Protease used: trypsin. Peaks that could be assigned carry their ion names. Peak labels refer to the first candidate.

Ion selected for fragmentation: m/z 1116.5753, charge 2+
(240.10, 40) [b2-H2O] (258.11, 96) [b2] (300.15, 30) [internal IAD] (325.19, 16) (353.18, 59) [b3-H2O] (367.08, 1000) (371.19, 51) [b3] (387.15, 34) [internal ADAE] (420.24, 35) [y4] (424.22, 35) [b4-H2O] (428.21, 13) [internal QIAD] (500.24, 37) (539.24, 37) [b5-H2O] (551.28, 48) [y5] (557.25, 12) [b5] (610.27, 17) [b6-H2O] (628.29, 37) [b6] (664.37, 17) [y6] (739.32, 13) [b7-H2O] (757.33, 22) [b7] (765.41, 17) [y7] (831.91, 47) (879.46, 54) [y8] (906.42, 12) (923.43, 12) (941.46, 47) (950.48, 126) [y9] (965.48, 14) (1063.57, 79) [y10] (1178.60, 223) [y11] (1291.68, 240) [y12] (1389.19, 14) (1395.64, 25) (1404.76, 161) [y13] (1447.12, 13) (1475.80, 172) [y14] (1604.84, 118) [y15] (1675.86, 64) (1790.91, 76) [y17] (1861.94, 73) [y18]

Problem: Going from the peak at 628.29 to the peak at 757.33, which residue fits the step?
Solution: Observed 129.04, residue mass 129.04, matched to glutamate (E).

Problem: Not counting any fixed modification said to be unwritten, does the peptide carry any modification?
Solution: The answer is no.

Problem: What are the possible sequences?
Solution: EQIADAEALLDIANTLMSSVK
Confidence in the match: 0.99